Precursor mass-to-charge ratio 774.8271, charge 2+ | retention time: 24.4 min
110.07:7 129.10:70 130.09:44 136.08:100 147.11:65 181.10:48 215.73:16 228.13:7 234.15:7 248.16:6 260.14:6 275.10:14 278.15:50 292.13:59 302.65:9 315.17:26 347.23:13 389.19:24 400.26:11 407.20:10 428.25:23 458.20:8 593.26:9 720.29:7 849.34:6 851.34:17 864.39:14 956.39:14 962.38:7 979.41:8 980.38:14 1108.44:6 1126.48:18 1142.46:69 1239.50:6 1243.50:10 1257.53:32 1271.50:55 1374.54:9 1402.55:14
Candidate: YQMFDRDADEMK (prob. 99%)
Formula: C65H97N17O23S2; Monoisotopic mass: 1547.6385 Da; Mass error: +0.8 ppm; Share of listed intensity explained: 75%; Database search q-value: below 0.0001; Precursor neutral mass: 1547.640 Da; Stretches of unproven order: Y1-Q2, R6-D7, A8-D9
Fragment assignments: y1-18 129.10, y1-17 130.09, imm Y 136.08, y1 147.11, y2-18 260.14, b2-17 275.10, y2 278.15, b2 292.13, y3-18 389.19, y3 407.20, DRDA internal 458.20, y5 593.26, y7 864.39, b7 956.39, y8 979.41, y9 1126.48, b9 1142.46, a10 1243.50, y10 1257.53, b10 1271.50, a11 1374.54, b11 1402.55

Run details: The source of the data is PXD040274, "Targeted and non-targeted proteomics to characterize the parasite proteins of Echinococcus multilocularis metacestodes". Sample organism: Echinococcus multilocularis. Recorded for this sample: material: metacestode vesicle tissue; method: nanoLC C18, Q Exactive, data-dependent label-free. Proteolytic enzyme: trypsin. Tandem mass spectra were obtained by HCD.